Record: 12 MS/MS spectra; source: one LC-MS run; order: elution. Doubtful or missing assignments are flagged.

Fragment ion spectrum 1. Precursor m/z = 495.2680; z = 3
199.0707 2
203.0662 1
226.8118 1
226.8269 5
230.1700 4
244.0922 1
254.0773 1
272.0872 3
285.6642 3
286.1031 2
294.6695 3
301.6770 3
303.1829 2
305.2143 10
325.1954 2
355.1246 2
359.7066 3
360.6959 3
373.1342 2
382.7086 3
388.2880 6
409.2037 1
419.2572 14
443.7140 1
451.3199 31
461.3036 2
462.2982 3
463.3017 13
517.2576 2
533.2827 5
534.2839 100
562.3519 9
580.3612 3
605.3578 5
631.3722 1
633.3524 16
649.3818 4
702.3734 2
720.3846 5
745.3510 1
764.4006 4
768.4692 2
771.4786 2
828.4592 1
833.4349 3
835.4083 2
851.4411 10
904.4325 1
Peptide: [TMTpro]-NDVSDS[Dehydrated]EK[TMTpro] (0.80); [TMTpro]-NDVSDSE[Dehydrated]K[TMTpro] (0.10)
Same sequence; the site is what is uncertain.
Annotation for the leading candidate:
451.3199  y1
580.3612  y2
649.3818  y3
325.1954  y3²⁺
382.7086  y4²⁺
851.4411  y5
419.2572  b1
534.2839  b2
633.3524  b3
720.3846  b4
835.4083  b5
904.4325  b6
562.3519  y2-H2O
631.3722  y3-H2O
833.4349  y5-H2O
517.2576  b2-NH3
702.3734  b4-H2O
605.3578  a3
199.0707  int. S[Dehydrated]E
203.0662  int. SD
254.0773  int. SDS[Dehydrated]-H2O
272.0872  int. SDS[Dehydrated]
305.2143  tag ion

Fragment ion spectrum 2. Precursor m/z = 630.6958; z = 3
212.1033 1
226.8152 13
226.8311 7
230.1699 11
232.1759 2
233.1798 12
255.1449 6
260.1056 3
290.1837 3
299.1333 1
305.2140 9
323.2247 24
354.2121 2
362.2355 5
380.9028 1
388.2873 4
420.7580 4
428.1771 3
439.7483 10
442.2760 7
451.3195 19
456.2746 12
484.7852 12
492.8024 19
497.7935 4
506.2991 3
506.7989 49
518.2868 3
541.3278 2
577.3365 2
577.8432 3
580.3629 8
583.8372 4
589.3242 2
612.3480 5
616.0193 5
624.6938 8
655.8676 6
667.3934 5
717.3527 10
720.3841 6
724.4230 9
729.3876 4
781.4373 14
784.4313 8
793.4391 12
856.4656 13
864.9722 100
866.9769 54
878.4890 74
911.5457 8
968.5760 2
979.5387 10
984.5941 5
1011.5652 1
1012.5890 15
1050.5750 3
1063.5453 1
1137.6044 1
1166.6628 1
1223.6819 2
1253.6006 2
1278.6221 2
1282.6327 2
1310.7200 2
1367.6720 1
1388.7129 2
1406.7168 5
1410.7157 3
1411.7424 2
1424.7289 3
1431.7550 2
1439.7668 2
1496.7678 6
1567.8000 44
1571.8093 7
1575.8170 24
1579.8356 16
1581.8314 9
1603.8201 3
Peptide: unassigned

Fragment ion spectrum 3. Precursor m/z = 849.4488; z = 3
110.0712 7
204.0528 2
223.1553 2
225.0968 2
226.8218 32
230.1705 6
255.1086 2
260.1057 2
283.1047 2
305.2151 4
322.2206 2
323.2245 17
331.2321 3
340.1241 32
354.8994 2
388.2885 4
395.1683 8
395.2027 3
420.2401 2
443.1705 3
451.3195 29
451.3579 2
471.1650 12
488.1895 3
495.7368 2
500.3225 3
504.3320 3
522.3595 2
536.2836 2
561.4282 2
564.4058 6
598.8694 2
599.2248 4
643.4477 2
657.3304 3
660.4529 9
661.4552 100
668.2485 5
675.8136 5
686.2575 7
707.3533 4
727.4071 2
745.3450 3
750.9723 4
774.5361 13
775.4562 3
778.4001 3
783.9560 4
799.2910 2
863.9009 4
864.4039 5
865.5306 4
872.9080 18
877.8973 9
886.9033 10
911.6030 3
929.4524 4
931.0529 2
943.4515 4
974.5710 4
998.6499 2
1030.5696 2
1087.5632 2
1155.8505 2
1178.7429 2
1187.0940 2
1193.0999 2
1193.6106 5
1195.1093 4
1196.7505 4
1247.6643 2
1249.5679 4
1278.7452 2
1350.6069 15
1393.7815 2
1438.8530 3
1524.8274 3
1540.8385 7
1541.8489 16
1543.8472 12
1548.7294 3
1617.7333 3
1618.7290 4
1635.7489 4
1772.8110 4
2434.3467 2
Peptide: [TMTpro]-QGGGGMQ[Ammonia-loss]SMQTPTSHLPIK[TMTpro] (0.15); [TMTpro]-Q[Ammonia-loss]GGGGMQSMQTPTSHLPIK[TMTpro] (0.15)
Same sequence; the site is what is uncertain.
Annotation for the leading candidate:
451.3195  y1
564.4058  y2
661.4552  y3
331.2321  y3²⁺
774.5361  y4
911.6030  y5
998.6499  y6
1196.7505  y8
598.8694  y8²⁺
1249.5679  b10
1350.6069  b11
1548.7294  b13
1635.7489  b14
1772.8110  b15
886.9033  b15²⁺
943.4515  b16²⁺
643.4477  y3-H2O
1178.7429  y8-H2O
1617.7333  b14-H2O
1618.7290  b14-NH3
877.8973  b15-H2O²⁺
225.0968  int. SH
260.1057  int. MQ
536.2836  int. PTSHL
110.0712  imm. H
305.2151  tag ion

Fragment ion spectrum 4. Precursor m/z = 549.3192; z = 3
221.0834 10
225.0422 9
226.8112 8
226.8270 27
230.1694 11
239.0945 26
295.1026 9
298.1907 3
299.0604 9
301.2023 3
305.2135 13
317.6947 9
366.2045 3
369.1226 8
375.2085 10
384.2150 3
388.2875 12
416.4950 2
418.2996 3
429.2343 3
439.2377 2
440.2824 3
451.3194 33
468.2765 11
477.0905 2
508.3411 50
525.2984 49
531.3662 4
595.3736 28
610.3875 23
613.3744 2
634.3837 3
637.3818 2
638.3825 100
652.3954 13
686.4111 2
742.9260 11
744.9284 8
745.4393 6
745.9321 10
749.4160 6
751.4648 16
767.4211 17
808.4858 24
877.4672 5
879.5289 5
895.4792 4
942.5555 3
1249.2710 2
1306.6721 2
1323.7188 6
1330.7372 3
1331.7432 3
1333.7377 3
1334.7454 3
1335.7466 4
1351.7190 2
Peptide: [TMTpro]-YGLIGAN[Deamidated]GSGK[TMTpro] (0.90)
Annotation:
451.3194  y1
508.3411  y2
595.3736  y3
298.1907  y3²⁺
652.3954  y4
767.4211  y5
384.2150  y5²⁺
895.4792  y7
468.2765  b1
525.2984  b2
638.3825  b3
751.4648  b4
808.4858  b5
879.5289  b6
634.3837  y4-H2O
317.6947  y4-H2O²⁺
749.4160  y5-H2O
375.2085  y5-H2O²⁺
877.4672  y7-H2O
439.2377  y7-H2O²⁺
440.2824  a1
610.3875  a3
305.2135  tag ion

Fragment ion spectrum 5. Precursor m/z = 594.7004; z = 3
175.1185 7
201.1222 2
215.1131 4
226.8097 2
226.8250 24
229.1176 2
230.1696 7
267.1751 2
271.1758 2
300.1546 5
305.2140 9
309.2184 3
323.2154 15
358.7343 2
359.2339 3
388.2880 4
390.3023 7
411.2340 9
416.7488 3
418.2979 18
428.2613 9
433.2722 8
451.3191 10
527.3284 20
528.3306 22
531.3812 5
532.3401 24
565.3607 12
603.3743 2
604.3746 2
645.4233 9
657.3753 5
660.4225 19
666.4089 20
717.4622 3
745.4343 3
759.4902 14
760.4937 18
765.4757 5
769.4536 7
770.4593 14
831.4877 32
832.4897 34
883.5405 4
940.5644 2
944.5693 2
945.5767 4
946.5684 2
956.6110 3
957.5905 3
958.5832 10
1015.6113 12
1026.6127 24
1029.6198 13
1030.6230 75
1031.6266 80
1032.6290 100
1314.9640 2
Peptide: [TMTpro]-QVIADIAVTNK[TMTpro] isolated at M+2 (0.99)
Annotation:
451.3191  y1
565.3607  y2
666.4089  y3
765.4757  y4
433.2722  b1
532.3401  b2
645.4233  b3
831.4877  b5
944.5693  b6
1015.6113  b7
305.2140  tag ion
832.4897  b5 iso1
945.5767  b6 iso1

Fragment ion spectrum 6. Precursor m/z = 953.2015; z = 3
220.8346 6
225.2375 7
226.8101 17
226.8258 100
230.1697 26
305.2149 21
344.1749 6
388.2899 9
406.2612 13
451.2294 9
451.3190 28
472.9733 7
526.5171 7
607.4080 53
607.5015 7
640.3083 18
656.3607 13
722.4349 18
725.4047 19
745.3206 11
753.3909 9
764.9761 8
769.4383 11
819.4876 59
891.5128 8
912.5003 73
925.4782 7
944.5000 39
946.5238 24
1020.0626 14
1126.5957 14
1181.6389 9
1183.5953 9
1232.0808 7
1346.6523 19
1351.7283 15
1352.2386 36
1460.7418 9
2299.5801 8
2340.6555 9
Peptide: [TMTpro]-TYSINEGNYIK[TMTpro]FPN[Deamidated]GVK[TMTpro] (0.90)
Annotation:
451.3190  y1
607.4080  y3
722.4349  y4
819.4876  y5
406.2612  b1
656.3607  b3
769.4383  b4
1183.5953  b8
1346.6523  b9
946.5238  b11²⁺
1020.0626  b12²⁺
305.2149  tag ion

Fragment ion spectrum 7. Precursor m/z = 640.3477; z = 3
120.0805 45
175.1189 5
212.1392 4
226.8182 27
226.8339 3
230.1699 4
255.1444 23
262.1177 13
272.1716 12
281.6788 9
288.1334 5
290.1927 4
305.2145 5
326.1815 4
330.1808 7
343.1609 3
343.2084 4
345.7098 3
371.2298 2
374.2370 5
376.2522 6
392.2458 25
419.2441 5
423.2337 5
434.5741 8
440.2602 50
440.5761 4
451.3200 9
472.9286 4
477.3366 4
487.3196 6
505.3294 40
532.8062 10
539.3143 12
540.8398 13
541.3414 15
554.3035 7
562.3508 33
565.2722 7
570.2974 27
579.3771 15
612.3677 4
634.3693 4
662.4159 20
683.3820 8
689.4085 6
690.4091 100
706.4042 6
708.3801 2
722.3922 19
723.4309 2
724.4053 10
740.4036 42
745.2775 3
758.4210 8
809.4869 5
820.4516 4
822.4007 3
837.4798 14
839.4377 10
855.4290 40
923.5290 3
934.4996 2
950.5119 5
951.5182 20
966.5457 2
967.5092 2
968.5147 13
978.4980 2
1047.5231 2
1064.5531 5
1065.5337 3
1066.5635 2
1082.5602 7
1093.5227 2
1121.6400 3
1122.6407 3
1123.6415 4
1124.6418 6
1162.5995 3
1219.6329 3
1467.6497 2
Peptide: none found

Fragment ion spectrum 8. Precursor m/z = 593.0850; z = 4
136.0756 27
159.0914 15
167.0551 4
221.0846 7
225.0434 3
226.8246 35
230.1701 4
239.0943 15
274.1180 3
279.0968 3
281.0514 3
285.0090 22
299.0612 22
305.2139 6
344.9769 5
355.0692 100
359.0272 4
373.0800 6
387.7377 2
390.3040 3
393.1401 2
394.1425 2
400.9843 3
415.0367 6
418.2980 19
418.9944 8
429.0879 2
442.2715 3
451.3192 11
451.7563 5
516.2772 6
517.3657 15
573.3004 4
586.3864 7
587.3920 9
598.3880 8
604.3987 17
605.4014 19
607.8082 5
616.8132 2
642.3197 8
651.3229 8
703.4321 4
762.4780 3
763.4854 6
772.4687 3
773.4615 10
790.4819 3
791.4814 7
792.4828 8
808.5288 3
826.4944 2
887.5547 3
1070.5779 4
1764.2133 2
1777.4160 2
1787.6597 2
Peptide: [TMTpro]-HIFAEENSSVAAPLFK[TMTpro] isolated at M+1 (0.90)
Annotation:
451.3192  y1
598.3880  y2
808.5288  y4
442.2715  b1
773.4615  b4
451.7563  b5²⁺
516.2772  b6²⁺
573.3004  b7²⁺
616.8132  b8²⁺
607.8082  b8-H2O²⁺
651.3229  b9-H2O²⁺
305.2139  tag ion

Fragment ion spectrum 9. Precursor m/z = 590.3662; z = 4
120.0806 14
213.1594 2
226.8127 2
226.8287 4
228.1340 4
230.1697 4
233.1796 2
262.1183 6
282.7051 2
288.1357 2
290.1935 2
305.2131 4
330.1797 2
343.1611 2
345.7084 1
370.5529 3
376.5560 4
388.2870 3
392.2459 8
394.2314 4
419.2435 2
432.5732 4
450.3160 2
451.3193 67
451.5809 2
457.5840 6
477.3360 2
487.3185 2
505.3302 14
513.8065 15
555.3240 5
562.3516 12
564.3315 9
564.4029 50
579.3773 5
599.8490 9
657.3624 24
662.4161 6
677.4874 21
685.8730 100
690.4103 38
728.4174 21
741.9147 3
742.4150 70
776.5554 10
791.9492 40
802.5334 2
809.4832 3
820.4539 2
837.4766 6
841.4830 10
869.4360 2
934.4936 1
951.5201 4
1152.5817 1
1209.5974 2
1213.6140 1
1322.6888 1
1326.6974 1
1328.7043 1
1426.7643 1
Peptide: [TMTpro]-SSDK[TMTpro]TAN[Deamidated]GIVVLIK[TMTpro] (0.99)
Annotation:
451.3193  y1
564.4029  y2
282.7051  y2²⁺
677.4874  y3
776.5554  y4
392.2459  b1
513.8065  b4²⁺
564.3315  b5²⁺
599.8490  b6²⁺
657.3624  b7²⁺
685.8730  b8²⁺
742.4150  b9²⁺
791.9492  b10²⁺
841.4830  b11²⁺
555.3240  b5-H2O²⁺
213.1594  int. IV
305.2131  tag ion

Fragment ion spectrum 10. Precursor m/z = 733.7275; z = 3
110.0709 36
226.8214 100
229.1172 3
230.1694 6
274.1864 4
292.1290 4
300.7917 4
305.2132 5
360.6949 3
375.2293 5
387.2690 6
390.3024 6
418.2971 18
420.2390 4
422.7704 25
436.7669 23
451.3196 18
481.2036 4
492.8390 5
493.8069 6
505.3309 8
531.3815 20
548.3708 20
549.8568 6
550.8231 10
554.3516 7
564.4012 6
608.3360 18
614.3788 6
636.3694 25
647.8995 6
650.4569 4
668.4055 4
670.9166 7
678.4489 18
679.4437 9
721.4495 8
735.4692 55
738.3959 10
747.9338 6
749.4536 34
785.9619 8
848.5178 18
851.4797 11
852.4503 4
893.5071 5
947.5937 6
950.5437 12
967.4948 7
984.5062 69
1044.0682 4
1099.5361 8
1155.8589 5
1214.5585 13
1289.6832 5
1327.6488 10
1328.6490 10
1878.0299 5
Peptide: [TMTpro]-ILFGHLDDPQNQ[Deamidated]ELVR (0.40); [TMTpro]-ILFGHLDDPQN[Deamidated]QELVR (0.30); [TMTpro]-ILFGHLDDPQ[Deamidated]NQELVR (0.25)
Same sequence; the site is what is uncertain.
Annotation for the leading candidate:
274.1864  y2
387.2690  y3
984.5062  y8
1099.5361  y9
1214.5585  y10
1327.6488  y11
418.2971  b1
531.3815  b2
678.4489  b3
735.4692  b4
436.7669  b5²⁺
550.8231  b7²⁺
608.3360  b8²⁺
390.3024  a1
650.4569  a3
229.1172  int. LD
481.2036  int. HLDD
110.0709  imm. H
305.2132  tag ion
1328.6490  y11 iso1

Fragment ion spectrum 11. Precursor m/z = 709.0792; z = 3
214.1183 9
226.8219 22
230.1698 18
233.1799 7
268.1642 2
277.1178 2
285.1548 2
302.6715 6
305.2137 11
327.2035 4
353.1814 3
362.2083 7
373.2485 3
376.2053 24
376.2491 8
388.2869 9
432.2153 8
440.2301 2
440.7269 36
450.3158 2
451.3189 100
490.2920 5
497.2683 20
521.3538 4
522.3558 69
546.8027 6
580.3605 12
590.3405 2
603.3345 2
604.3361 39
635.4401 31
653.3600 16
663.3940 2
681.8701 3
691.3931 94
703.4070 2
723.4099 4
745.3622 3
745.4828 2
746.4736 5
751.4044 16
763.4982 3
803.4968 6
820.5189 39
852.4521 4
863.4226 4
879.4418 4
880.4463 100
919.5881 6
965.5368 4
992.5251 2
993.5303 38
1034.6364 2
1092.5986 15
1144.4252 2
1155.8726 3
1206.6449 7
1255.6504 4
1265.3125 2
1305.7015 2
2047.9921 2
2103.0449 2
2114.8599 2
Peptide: [TMTpro]-ANNFEIVNVGQLAK[TMTpro] (0.99)
Annotation:
451.3189  y1
522.3558  y2
635.4401  y3
763.4982  y4
820.5189  y5
919.5881  y6
376.2491  b1
490.2920  b2
604.3361  b3
751.4044  b4
880.4463  b5
993.5303  b6
1092.5986  b7
1206.6449  b8
1305.7015  b9
745.4828  y4-H2O
746.4736  y4-NH3
803.4968  y5-NH3
863.4226  b5-NH3
723.4099  a4
852.4521  a5
965.5368  a6
703.4070  precursor-NH3³⁺
214.1183  int. VN
277.1178  int. FE
285.1548  int. VGQ
327.2035  int. IVN
305.2137  tag ion

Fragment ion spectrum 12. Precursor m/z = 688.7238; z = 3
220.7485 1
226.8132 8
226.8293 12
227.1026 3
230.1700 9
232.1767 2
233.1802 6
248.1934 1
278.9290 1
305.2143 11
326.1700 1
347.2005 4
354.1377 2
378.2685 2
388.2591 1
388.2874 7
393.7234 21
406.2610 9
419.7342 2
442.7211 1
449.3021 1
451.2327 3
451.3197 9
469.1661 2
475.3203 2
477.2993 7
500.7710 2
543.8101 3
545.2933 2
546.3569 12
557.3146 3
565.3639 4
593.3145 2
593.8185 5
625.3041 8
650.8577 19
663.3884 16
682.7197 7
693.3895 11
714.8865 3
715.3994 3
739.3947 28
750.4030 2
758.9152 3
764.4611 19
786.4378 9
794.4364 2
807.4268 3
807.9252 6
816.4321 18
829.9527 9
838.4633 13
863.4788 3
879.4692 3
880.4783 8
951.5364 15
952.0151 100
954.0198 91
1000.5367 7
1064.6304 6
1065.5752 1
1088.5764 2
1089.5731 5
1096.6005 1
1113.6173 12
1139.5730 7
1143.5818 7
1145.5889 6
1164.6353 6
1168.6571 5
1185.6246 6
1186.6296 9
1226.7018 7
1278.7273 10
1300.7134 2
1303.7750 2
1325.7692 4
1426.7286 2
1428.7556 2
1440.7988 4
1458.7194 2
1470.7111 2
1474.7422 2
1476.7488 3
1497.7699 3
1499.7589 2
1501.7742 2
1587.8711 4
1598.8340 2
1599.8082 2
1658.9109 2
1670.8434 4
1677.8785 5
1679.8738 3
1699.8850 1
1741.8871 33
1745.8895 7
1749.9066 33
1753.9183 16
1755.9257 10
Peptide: unassigned

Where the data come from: Protein cleavage by trypsin. The peptides were measured on Orbitrap Fusion Lumos.